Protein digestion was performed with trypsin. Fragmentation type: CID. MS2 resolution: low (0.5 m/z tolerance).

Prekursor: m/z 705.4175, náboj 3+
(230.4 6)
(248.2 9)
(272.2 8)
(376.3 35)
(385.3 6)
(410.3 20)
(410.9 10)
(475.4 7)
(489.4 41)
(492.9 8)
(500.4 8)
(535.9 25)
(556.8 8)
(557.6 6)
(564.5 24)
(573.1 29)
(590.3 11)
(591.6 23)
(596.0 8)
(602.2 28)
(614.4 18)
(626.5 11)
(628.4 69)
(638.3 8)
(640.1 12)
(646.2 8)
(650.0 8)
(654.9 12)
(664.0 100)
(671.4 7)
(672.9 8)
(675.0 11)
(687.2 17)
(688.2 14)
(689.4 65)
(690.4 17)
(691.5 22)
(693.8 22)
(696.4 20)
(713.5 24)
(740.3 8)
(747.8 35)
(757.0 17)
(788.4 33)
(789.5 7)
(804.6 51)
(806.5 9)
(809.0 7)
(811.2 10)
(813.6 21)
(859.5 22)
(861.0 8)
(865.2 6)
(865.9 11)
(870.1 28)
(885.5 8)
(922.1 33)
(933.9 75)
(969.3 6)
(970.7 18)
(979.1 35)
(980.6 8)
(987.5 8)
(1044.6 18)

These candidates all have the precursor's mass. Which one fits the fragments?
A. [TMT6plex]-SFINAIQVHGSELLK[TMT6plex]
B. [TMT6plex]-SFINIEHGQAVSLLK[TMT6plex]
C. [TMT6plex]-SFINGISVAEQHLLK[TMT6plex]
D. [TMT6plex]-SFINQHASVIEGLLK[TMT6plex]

Candidate B, [TMT6plex]-SFINIEHGQAVSLLK[TMT6plex]. The counts of b and y ions that match are 8 for A, 20 for B, 7 for C and 11 for D.

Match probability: 0.99
What each peak is: 376.3: y1, 475.4: y11^3+, 489.4: y2, 535.9: b7^2+, 564.5: b8^2+, 591.6: y9^2+, 602.2: y3, 628.4: b9^2+, 654.9: b10-18^2+, 664.0: b10^2+, 671.4: y4-18, 689.4: y4, 690.4: y4 13C, 691.5: b4, 713.5: b11^2+, 747.8: b12-18^2+, 757.0: b12^2+, 788.4: y5, 789.5: y5 13C, 804.6: b5 or b13-18^2+, 813.6: b13^2+, 859.5: y6, 861.0: b14-18^2+, 870.1: b14^2+, 987.5: y7, 1044.6: y8